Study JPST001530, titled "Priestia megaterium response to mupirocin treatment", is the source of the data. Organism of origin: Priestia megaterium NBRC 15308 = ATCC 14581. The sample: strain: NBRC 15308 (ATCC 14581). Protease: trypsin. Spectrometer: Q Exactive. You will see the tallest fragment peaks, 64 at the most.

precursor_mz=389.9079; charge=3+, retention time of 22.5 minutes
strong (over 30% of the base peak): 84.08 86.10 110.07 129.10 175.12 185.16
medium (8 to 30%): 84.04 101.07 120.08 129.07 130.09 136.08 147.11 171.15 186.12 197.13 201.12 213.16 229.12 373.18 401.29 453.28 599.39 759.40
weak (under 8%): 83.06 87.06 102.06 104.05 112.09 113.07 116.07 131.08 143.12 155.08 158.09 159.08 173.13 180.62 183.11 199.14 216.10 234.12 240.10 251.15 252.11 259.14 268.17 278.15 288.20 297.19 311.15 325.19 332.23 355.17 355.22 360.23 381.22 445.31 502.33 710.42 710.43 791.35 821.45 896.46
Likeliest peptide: LVVEQPGLGKK
ID confidence: 0.99
Modifications: none
Monoisotopic mass: 1166.7023 Da
Mass error: -0.4 ppm
From protein: 2-oxoglutarate dehydrogenase E1 component (sucA, A0A0B6AC52)
Protein positions: 809-819
Organism: Priestia megaterium
Precursor neutral mass: 1166.702 Da
Fragment matches:
- E-18 immonium, 84.04
- K-17 immonium, 84.08
- L/I immonium, 86.10
- Q immonium, 101.07
- E immonium, 102.06
- y1-18, 129.10
- y1-17, 130.09
- y1, 147.11
- a2, 185.16
- b2, 213.16
- int(PGL), 268.17
- int(PGLG), 325.19
- y3, 332.23
- y4, 445.31
- int(PGLGK), 453.28
- y5, 502.33
- y6, 599.39
- y7-17, 710.42